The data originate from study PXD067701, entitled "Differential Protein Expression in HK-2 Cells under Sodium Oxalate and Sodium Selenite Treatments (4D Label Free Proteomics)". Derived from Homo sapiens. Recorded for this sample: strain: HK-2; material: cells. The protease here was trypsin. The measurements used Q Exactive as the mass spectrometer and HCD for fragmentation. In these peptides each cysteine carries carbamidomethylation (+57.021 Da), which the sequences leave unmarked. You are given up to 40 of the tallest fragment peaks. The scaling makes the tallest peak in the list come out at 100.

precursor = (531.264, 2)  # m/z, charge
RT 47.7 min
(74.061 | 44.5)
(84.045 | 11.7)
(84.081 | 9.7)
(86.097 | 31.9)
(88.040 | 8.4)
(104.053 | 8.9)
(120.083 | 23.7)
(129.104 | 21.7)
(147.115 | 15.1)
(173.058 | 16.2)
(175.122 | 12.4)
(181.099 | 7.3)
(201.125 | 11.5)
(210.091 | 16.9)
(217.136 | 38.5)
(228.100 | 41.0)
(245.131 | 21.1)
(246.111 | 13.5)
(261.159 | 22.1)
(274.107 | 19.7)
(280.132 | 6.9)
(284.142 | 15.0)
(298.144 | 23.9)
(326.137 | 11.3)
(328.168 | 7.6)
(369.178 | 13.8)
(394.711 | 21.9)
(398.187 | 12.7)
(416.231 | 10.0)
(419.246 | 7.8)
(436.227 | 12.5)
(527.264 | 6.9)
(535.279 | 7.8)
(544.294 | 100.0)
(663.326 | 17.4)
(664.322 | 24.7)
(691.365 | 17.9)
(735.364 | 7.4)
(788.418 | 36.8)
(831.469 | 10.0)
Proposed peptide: DGTPFPWNK
Conf.: confident
Formula: C50H68N12O14
Source protein: Endoplasmic reticulum aminopeptidase 1 (ERAP1, Q9NZ08)
Protein positions: 43-51
Protein's organism: Homo sapiens
Termini: one end was not made by the enzyme
Order not fixed by the main ion series: D1-G2, P6-W7
Annotation: {"y4": 544.294, "T immonium": 74.061, "internal-PF-CO": 217.136, "y6": 788.418, "F immonium": 120.083, "y2": 261.159, "y6++": 394.711, "y1-H2O": 129.104, "internal-PF": 245.131, "b3": 274.107, "y5": 691.365, "b2": 173.058, "y1": 147.115, "internal-PW": 284.142, "a3": 246.111, "internal-PWN": 398.187, "y7-H2O++": 436.227, "K-NH3 immonium": 84.081, "a1": 88.040, "y4-NH3": 527.264}